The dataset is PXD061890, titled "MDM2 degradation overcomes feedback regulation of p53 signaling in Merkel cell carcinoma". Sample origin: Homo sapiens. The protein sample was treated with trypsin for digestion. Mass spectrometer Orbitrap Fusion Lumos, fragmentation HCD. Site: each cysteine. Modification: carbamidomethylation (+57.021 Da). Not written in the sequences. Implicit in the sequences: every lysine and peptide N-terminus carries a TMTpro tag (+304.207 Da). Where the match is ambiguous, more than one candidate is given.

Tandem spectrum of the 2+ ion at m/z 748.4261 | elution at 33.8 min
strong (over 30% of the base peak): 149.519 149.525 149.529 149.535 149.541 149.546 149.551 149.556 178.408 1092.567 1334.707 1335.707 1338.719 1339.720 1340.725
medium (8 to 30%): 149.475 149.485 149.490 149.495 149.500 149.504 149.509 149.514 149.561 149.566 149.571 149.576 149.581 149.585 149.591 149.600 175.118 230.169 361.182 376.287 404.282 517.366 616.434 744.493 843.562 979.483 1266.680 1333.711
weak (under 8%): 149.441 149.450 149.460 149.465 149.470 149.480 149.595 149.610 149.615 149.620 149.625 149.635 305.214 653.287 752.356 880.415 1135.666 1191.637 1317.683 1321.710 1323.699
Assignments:
175.118	y1
305.214	whole tag
361.182	y3
376.287	a1
404.282	b1
517.366	b2
616.434	b3
653.287	y5
744.493	b4
752.356	y6
843.562	b5
880.415	y7
979.483	y8
1092.567	y9
1135.666	b7
Interpretation: VLVQVYEGER (confident, 99%)
Chemical formula: C61[13C]7H111N15[15N]2O20
Error: +0.6 ppm
Bonds covered: 7 of 9
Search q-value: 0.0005
From protein: Heat shock-related 70 kDa protein 2 (HSPA2, P54652)
Protein positions: 441-450